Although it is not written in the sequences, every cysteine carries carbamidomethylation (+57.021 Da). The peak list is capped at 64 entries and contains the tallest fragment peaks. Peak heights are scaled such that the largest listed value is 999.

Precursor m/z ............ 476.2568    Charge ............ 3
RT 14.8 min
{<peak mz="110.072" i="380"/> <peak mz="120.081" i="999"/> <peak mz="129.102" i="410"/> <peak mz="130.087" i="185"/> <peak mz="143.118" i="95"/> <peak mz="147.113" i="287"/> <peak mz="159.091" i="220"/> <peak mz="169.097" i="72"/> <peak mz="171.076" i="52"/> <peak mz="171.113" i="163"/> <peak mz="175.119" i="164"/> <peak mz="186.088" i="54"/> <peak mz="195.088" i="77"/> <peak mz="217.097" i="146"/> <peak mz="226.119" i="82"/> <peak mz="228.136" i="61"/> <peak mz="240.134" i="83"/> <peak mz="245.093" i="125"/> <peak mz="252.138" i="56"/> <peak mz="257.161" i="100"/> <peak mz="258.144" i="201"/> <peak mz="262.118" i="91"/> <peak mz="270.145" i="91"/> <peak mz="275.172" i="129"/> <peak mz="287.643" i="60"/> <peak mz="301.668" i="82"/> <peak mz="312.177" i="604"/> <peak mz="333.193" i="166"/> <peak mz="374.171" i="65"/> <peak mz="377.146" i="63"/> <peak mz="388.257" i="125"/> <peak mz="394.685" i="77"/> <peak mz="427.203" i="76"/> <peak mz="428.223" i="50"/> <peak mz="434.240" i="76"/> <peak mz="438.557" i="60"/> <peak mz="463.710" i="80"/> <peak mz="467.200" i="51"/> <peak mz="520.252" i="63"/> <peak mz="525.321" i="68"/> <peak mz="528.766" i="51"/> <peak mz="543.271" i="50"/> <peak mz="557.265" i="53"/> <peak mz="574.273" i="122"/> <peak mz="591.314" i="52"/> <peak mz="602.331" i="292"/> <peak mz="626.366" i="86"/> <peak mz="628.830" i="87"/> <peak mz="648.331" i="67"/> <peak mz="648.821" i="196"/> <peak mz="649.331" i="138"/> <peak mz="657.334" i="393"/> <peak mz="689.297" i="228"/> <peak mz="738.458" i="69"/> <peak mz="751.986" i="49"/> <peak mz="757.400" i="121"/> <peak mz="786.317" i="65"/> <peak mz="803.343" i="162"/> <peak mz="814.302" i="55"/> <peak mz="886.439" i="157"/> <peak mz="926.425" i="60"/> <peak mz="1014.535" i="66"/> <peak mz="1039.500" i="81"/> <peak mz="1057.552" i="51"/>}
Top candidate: LGGANKEMTHLQK - 0.90
Formula: C60H103N19O19S
Matched intensity: 42%
Bonds covered: 11 of 12
Protein: Structural maintenance of chromosomes protein 1A (SMC1A, Q14683)
Location: 898-910
Neutral mass: 1425.749 Da
Stretches of unproven order: A4-N5
Marked peaks:
  147.113 y1
  275.172 y2
  388.257 y3
  525.321 y4
  626.366 y5
  757.400 y6
  886.439 y7
  1014.535 y8
  628.830 y11 2+
  657.334 y12 2+
  438.557 y12 3+
  171.113 b2
  228.136 b3
  1039.500 b10
  520.252 b10 2+
  129.102 y1-H2O
  130.087 y1-NH3
  257.161 y2-H2O
  258.144 y2-NH3
  591.314 y10-H2O 2+
  648.331 y12-H2O 2+
  648.821 y12-NH3 2+
  143.118 a2
  186.088 GGA internal
  110.072 immonium H

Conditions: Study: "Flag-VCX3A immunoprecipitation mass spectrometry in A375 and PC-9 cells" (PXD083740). The sample under study is from Homo sapiens. The peptides come from proteins digested with trypsin. Run on Q Exactive HF, fragmented with HCD.